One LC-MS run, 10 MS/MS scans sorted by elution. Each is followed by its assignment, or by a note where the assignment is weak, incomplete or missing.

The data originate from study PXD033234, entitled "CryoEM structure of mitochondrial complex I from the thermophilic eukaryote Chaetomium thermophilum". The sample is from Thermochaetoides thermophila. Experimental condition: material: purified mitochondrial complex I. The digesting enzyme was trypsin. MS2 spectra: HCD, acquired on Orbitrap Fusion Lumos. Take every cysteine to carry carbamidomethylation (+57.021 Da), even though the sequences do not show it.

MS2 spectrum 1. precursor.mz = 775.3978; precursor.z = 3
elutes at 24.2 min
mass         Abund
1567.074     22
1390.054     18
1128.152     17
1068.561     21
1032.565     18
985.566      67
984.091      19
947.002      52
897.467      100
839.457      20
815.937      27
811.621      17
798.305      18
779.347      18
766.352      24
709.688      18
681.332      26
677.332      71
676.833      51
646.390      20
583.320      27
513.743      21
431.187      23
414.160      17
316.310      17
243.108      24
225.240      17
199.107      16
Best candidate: TSNQVYESAETKPLEGEGKKK at M+1, 90%
PTMs: none
Molecular formula: C99H163N27O37
Calculated mass: 2322.1703 Da
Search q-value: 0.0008
Neutral mass: 2323.172 Da (M+1 peak)
Annotated peaks: {"897.467": "y(16)^2", "985.566": "y(9)", "947.002": "y(17)^2", "815.937": "y(15)^2", "431.187": "b(4)", "646.390": "y(6)", "414.160": "b(4)-17"}

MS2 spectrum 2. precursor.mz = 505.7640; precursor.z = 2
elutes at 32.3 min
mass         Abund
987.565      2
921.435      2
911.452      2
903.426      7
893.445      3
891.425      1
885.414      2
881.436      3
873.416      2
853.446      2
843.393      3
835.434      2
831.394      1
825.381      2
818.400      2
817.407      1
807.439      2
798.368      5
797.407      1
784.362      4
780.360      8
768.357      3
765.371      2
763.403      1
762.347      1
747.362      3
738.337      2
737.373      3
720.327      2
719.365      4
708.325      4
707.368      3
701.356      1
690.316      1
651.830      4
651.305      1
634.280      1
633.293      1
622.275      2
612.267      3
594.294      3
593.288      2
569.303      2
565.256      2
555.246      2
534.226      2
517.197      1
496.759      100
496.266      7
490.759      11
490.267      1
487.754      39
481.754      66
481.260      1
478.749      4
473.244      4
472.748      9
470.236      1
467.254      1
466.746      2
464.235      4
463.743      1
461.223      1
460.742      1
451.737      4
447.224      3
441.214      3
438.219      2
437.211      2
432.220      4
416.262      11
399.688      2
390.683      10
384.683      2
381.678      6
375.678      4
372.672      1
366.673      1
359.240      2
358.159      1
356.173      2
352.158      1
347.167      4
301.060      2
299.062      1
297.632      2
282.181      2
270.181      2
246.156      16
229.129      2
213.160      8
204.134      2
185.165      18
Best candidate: VLSVGDGIAR plus an aluminium ion in place of three protons (+23.958 Da), site not determined, 90%
Neutral mass: 1009.513 Da
Annotated peaks: {"496.759": "p-18^2", "185.165": "a(2)", "246.156": "y(2)", "416.262": "y(4)", "390.683": "y(8)-18^2", "780.360": "y(8)-18", "213.160": "b(2)", "798.368": "y(8)", "347.167": "y(7)-18^2", "612.267": "y(6)", "747.362": "b(8)-18", "893.445": "y(9)-18", "737.373": "a(8)", "447.224": "y(9)-18^2", "399.688": "y(8)^2", "765.371": "b(8)", "356.173": "y(7)^2", "555.246": "y(5)", "359.240": "y(3)", "229.129": "y(2)-17", "911.452": "y(9)", "282.181": "b(3)-18", "297.632": "y(6)-18^2", "818.400": "b(9)-18", "634.280": "b(7)-18"}

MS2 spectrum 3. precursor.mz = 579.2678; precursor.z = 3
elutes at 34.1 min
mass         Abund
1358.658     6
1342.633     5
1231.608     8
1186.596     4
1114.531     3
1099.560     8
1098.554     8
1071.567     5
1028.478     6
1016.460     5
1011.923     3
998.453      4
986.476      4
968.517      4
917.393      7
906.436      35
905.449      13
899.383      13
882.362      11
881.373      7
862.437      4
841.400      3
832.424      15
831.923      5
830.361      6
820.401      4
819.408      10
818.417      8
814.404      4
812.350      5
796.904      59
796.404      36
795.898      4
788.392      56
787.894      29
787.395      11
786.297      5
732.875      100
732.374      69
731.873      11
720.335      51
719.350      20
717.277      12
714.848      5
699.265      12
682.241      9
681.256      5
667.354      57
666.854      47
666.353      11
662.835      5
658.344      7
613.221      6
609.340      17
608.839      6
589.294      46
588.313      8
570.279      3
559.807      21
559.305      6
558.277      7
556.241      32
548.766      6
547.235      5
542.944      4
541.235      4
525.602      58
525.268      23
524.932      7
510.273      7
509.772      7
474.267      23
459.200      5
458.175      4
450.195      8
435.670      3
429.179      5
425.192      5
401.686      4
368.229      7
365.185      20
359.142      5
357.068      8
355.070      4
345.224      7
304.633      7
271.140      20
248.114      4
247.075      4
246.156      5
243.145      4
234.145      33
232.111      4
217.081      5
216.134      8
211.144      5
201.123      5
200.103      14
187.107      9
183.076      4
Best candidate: QHGFCSISVMN(deam)EVAR, 99%
PTMs: deamidation on N11
Molecular formula: C72H114N22O24S2
Calculated mass: 1734.7818 Da
Mass error: -0.1 ppm
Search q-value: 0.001
Neutral mass: 1734.782 Da
Annotated peaks: {"720.335": "y(6)", "589.294": "y(5)", "906.436": "y(8)", "474.267": "y(4)", "899.383": "b(8)-18", "699.265": "b(6)-18", "717.277": "b(6)", "819.408": "y(7)", "450.195": "b(8)-18^2", "917.393": "b(8)", "345.224": "y(3)", "613.221": "b(5)-17", "830.361": "b(7)", "1016.460": "b(9)", "359.142": "b(6)^2", "812.350": "b(7)-18", "459.200": "b(8)^2", "246.156": "y(2)", "248.114": "b(2)-18", "998.453": "b(9)-18"}

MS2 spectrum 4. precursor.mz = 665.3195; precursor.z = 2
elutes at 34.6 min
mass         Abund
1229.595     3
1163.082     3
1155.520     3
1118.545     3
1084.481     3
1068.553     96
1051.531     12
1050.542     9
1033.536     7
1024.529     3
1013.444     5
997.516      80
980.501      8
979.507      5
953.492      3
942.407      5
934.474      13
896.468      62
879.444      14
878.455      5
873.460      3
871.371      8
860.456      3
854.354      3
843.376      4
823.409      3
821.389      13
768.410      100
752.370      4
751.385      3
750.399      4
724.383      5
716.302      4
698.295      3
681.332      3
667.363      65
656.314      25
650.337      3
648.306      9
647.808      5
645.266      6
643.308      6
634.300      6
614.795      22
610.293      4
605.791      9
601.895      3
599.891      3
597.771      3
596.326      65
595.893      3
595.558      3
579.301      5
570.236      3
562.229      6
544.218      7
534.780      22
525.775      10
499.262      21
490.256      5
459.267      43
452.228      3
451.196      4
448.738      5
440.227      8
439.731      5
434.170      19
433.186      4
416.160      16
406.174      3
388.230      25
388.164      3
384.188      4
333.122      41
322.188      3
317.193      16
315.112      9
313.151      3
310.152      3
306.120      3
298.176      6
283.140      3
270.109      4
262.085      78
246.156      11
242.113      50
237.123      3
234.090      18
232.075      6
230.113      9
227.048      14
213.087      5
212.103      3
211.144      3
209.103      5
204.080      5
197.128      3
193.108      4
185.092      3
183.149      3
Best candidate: TCATQTAHAAAAR, 99%
PTMs: only the fixed ones
Molecular formula: C52H88N20O19S
Calculated mass: 1328.6255 Da
Mass error: -0.8 ppm
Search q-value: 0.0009
Neutral mass: 1328.624 Da
Annotated peaks: {"768.410": "y(8)", "1068.553": "y(11)", "997.516": "y(10)", "262.085": "b(2)", "596.326": "y(6)", "667.363": "y(7)", "896.468": "y(9)", "459.267": "y(5)", "333.122": "b(3)", "388.230": "y(4)", "656.314": "p-18^2", "534.780": "y(11)^2", "614.795": "y(12)^2", "499.262": "y(10)^2", "434.170": "b(4)", "234.090": "a(2)", "416.160": "b(4)-18", "317.193": "y(3)", "879.444": "y(9)-17", "1051.531": "y(11)-17", "246.156": "y(2)", "525.775": "y(11)-18^2", "315.112": "b(3)-18", "605.791": "y(12)-18^2", "230.113": "int. TQ", "1050.542": "y(11)-18", "871.371": "b(8)", "440.227": "y(9)-17^2", "544.218": "b(5)-18", "232.075": "int. CA", "562.229": "b(5)", "645.266": "b(6)-18", "942.407": "b(9)", "878.455": "y(9)-18", "979.507": "y(10)-18", "209.103": "int. AH", "579.301": "y(6)-17", "439.731": "y(9)-18^2", "1013.444": "b(10)", "204.080": "int. CA-28", "448.738": "y(9)^2", "490.256": "y(10)-18^2", "750.399": "y(8)-18", "843.376": "a(8)", "716.302": "b(7)-18", "212.103": "int. TQ-18", "406.174": "a(4)", "751.385": "y(8)-17", "1155.520": "b(12)", "1084.481": "b(11)", "650.337": "y(7)-17", "310.152": "int. TAH"}

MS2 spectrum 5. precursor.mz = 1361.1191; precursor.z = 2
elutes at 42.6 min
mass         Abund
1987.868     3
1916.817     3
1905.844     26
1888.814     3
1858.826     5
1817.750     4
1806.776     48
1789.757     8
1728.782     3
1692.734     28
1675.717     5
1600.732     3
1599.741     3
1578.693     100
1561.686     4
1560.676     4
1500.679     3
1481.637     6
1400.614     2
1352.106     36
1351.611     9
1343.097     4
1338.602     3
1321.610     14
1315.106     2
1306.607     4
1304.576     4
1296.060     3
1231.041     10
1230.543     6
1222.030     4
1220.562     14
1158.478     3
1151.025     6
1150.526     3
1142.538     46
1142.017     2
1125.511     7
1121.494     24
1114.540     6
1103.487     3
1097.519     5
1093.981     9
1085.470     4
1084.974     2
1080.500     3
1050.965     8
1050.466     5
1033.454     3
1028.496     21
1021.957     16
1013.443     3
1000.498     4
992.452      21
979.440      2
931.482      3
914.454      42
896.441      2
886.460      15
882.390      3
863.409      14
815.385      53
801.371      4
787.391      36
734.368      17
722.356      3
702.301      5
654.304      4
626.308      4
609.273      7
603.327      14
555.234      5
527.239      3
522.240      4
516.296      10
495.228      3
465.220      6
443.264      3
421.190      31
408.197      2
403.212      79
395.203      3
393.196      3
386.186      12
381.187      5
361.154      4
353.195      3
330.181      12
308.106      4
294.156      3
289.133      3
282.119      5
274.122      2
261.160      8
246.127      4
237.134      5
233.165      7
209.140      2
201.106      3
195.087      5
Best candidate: LFCISGHVNNPCTVEEEMSIPMR at M+1, 99%
PTMs: only the fixed ones
Molecular formula: C114H182N32O37S4
Calculated mass: 2719.2226 Da
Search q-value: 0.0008
Neutral mass: 2720.224 Da (M+1 peak)
Annotated peaks: {"1578.693": "y(13)", "403.212": "y(3)", "815.385": "b(7)", "1806.776": "y(15)", "1142.538": "b(10)", "914.454": "b(8)", "1352.106": "p-17^2", "787.391": "a(7)", "421.190": "b(3)", "1692.734": "y(14)", "1905.844": "y(16)", "1121.494": "y(9)", "1028.496": "b(9)", "992.452": "y(8)", "734.368": "y(6)", "1021.957": "y(17)^2", "886.460": "a(8)", "1321.610": "y(11)", "603.327": "y(5)", "863.409": "y(7)", "1220.562": "y(10)", "386.186": "y(3)-17", "1231.041": "y(21)^2 isotope", "516.296": "y(4)", "1093.981": "y(19)^2", "1351.611": "p-18^2", "1789.757": "y(15)-17", "1050.965": "y(18)^2 isotope", "261.160": "b(2)", "1125.511": "b(10)-17", "233.165": "a(2)", "1114.540": "a(10)", "1481.637": "y(12)", "1230.543": "y(21)^2", "1151.025": "y(20)^2 isotope", "465.220": "int. HVNN", "1050.466": "y(18)^2", "282.119": "int. SGH", "195.087": "int. GH", "381.187": "int. SGHV", "237.134": "int. HV", "1675.717": "y(14)-17", "1085.470": "y(19)-17^2", "1304.576": "y(11)-17", "1000.498": "a(9)", "1222.030": "y(21)-17^2", "1561.686": "y(13)-18 isotope", "361.154": "int. CIS", "308.106": "int. FC", "1560.676": "y(13)-18", "246.127": "int. CI-28", "1728.782": "b(15)", "1600.732": "b(14) isotope", "1150.526": "y(20)^2", "395.203": "int. ISGH", "393.196": "a(3)", "1888.814": "y(16)-17", "294.156": "int. GHV", "1599.741": "b(14)", "1500.679": "b(13)", "1103.487": "y(9)-18", "1013.443": "y(17)-17^2", "289.133": "y(2)-17", "209.140": "int. HV-28", "274.122": "int. CI", "1142.017": "y(20)-17^2", "1084.974": "y(19)-18^2", "408.197": "int. GHVN", "896.441": "b(8)-18"}

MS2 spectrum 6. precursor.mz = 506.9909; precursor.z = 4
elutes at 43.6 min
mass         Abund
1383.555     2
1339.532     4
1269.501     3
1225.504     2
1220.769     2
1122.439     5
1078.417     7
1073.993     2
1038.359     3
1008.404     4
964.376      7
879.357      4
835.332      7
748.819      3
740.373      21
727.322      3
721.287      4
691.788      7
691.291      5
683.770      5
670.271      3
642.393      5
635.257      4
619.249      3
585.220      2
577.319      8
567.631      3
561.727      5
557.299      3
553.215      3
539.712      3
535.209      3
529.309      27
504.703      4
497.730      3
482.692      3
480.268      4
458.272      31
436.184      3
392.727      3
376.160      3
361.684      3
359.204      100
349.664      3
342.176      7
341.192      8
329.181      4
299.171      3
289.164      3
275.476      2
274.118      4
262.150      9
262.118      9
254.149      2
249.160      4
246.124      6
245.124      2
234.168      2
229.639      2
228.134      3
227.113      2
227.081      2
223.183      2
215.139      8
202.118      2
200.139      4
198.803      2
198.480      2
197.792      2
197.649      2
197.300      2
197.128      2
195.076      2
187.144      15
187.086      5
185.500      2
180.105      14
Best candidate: TLNPEWNENFNIAVPSR + an aluminium ion in place of three protons (+23.958 Da) (site open), 90%
Neutral mass: 2023.934 Da
Annotated peaks: {"359.204": "y(3)", "458.272": "y(4)", "529.309": "y(5)", "187.144": "a(2)", "180.105": "y(3)^2", "262.118": "int. NF", "262.150": "y(2)", "215.139": "b(2)", "341.192": "y(3)-18", "342.176": "y(3)-17", "1122.439": "b(9)", "642.393": "y(6)", "1008.404": "b(8)", "200.139": "int. LN-28", "329.181": "b(3)", "879.357": "b(7)", "1269.501": "b(10)", "299.171": "int. NIA", "228.134": "int. LN", "376.160": "int. NFN", "245.124": "y(2)-17", "1383.555": "b(11)", "229.639": "y(4)^2", "197.128": "b(2)-18"}

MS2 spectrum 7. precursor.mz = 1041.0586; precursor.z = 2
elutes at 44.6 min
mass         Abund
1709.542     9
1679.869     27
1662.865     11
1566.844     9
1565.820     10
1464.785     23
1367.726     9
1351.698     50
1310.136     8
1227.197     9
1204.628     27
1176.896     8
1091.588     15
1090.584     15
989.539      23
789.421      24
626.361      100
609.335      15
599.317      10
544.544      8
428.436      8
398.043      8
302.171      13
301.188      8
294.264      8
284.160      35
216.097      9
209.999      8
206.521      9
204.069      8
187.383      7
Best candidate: STLVNTLFNTSLYPPKER at M+1, 99%
PTMs: none
Molecular formula: C94H150N24O29
Calculated mass: 2079.1001 Da
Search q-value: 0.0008
Neutral mass: 2080.103 Da (M+1 peak)
Annotated peaks: {"626.361": "y(5)", "1351.698": "y(11)", "284.160": "b(3)-18", "1204.628": "y(10)", "1679.869": "y(14)", "789.421": "y(6)", "1464.785": "y(12)", "989.539": "y(8)", "1091.588": "y(9) isotope", "609.335": "y(5)-17", "1090.584": "y(9)", "302.171": "b(3)", "1565.820": "y(13)", "216.097": "int. NT"}

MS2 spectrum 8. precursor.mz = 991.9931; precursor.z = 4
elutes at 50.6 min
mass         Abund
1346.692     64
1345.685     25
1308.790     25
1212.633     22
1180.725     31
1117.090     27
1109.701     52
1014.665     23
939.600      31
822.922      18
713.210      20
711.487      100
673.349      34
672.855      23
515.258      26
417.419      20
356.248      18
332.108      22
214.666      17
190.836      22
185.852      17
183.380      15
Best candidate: ISDEYAADFNKGFNSATGEYVDM(ox)IQAGILDPLKVVR at M+2, 55%
Neutral mass: 3963.943 Da (M+2 peak)
Annotated peaks: {"711.487": "y(6)", "1346.692": "y(25)-17^2", "1109.701": "y(10)", "1180.725": "y(11)", "939.600": "y(8)", "1117.090": "y(20)^2", "1308.790": "y(12)", "332.108": "int. SDE", "356.248": "y(6)^2"}

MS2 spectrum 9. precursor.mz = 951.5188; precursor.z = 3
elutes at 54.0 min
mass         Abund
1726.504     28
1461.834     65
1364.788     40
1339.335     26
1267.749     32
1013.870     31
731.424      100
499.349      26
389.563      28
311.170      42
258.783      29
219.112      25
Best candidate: YMPNVISSAIVNTPPPEILADVLNKR at M+1, 60%
Neutral mass: 2851.535 Da (M+1 peak)
Annotated peaks: {"731.424": "y(13)^2", "1461.834": "y(13)", "311.170": "int. PNV", "1364.788": "y(12)", "1267.749": "y(11)"}

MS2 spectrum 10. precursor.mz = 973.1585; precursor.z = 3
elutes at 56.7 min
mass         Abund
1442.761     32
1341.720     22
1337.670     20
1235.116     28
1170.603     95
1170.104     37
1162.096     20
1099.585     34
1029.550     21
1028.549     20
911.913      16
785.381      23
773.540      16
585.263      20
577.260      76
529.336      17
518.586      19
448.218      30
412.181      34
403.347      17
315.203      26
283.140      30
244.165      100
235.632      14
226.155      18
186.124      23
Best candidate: DGKFEPATWEQALTEIAHAYQTLAPK at M+2, 90%
PTMs: none
Molecular formula: C133H199N33O41
Calculated mass: 2914.4501 Da
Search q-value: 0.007
Neutral mass: 2916.454 Da (M+2 peak)
Annotated peaks: {"244.165": "y(2)", "1170.603": "y(21)^2 isotope", "577.260": "b(5)", "1170.104": "y(21)^2", "1099.585": "y(10)", "1442.761": "y(13)", "448.218": "b(4)", "283.140": "b(3)-18", "315.203": "y(3)", "186.124": "int. GK", "1341.720": "y(12)", "1029.550": "y(9) isotope", "585.263": "int. PATWE", "1028.549": "y(9)", "226.155": "y(2)-18", "529.336": "y(5)"}